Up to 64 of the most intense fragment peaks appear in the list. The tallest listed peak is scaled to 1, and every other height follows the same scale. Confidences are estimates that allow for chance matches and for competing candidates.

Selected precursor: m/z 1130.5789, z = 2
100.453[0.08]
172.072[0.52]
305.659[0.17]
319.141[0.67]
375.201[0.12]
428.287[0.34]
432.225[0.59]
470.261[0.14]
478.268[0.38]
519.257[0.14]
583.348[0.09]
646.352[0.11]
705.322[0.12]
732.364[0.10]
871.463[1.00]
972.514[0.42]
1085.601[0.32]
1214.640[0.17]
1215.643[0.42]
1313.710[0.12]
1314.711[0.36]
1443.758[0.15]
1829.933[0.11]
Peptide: [Carbamyl]-QFLSGELEVELTPQGTLAER - 90%
Modifications: carbamylation on the N-terminus
Formula: C98H158N26O35
Share of listed intensity explained: 65%
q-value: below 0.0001
Source protein: Succinyl-CoA:3-ketoacid coenzyme A transferase 1, mitochondrial (Oxct1, Q9D0K2)
Protein positions: 125-144
Stretches of unproven order: G5-E6, L7-E8, P13-Q14, G15-L17, A18-R20
Assigned peaks: b1 (172.072) | b2 (319.141) | y3 (375.201) | b3 (432.225) | b4 (519.257) | y6 (646.352) | b6 (705.322) | y8 (871.463) | y9 (972.514) | y10 (1085.601) | y11 (1214.640) | y12 (1313.710)

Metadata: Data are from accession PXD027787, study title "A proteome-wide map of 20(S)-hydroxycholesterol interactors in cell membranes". The sample was obtained from Mus musculus. Sample details: strain: NIH3T3; material: cell lysate; extract: biotinylated 20(S)-hydroxycholesterol probe pulldown. The proteins underwent trypsin digestion. Tandem mass spectra were obtained by HCD.